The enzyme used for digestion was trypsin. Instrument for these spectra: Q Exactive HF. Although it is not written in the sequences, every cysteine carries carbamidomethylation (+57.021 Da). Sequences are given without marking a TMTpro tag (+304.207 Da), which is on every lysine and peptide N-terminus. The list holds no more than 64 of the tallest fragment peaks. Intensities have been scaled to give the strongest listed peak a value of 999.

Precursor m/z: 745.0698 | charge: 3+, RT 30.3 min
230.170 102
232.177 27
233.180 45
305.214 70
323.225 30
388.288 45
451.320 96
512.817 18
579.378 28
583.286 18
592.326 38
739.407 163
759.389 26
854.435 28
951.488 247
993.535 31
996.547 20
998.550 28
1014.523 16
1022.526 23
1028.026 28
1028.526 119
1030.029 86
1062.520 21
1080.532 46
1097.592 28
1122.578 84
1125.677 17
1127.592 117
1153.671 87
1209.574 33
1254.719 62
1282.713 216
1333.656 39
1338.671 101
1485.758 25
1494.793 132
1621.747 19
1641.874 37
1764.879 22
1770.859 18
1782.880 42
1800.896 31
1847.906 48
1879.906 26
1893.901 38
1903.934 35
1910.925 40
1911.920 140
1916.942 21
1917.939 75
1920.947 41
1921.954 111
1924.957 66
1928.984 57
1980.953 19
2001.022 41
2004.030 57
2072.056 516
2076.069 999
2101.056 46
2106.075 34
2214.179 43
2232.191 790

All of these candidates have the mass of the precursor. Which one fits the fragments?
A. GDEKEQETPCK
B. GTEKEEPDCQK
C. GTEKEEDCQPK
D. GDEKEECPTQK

B (GTEKEEPDCQK). The b and y ions that match come to 2 for A, 14 for B, 10 for C and 3 for D.

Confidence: 99%
Peak labels: 951.488: y5, 1282.713: b6, 739.407: y3, 1494.793: b8, 451.320: y1, 1153.671: b5, 305.214: cleaved tag, 1254.719: a6, 1080.532: y6, 1782.880: b10, 592.326: b3, 1641.874: y8, 1209.574: y7, 579.378: y2, 854.435: y4, 1764.879: b10-H2O, 1062.520: y6-H2O, 512.817: b4^2+, 1125.677: a5